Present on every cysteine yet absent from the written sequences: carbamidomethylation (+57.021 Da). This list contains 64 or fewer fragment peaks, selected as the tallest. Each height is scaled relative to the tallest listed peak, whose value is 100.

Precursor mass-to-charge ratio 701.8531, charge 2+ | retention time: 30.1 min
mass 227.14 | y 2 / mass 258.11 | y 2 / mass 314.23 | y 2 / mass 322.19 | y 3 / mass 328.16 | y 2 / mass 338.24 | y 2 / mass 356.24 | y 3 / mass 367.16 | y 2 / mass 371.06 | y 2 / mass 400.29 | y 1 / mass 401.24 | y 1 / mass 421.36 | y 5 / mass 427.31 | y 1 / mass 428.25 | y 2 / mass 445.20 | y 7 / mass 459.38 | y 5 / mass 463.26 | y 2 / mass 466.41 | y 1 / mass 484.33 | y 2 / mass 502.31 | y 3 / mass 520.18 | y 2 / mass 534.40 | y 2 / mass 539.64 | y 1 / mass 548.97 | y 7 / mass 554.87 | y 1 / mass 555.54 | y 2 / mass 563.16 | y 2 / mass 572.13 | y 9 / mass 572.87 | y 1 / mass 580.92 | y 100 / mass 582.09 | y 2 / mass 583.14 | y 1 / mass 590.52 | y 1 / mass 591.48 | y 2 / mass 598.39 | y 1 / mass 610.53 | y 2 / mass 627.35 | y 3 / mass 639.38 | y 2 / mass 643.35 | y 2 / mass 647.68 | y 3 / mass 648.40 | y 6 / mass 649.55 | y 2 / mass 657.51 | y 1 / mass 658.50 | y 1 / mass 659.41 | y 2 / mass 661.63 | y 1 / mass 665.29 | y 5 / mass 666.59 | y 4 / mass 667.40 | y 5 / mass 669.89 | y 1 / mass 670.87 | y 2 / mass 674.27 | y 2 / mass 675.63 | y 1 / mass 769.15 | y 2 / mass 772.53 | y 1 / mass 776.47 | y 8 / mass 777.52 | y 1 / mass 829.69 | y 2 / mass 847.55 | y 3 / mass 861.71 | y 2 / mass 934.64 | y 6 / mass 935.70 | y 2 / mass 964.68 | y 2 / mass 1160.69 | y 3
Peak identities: y3 +VM(+15.99)R at 421.36 | y4 +I at 534.40 | y5 +N at 648.40 | y6 +Q at 776.47 | y7 +A at 847.55 | y8 +S at 934.64 | y10 +PE at 1160.69 | y10(2+) at 580.92 | b6 at 627.35 | y10-H2O(2+) at 572.13 | b9-H2O at 964.68 | y5 13C at 649.55 | y6 13C at 777.52 | y8 13C at 935.70
Ranking:
- ELPESAQNIVM(+15.99)R	0.99
Modified residues: oxidation on M11; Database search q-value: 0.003; Peptide ends: one end was not made by the enzyme

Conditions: Sample conditions: organism: Oscillatoria lutea; material: cell envelope. Proteins were cut into peptides with trypsin. Instrument = LTQ Orbitrap Elite; fragmentation = CID. Fragments were measured at unit resolution, so match them within 0.5 m/z.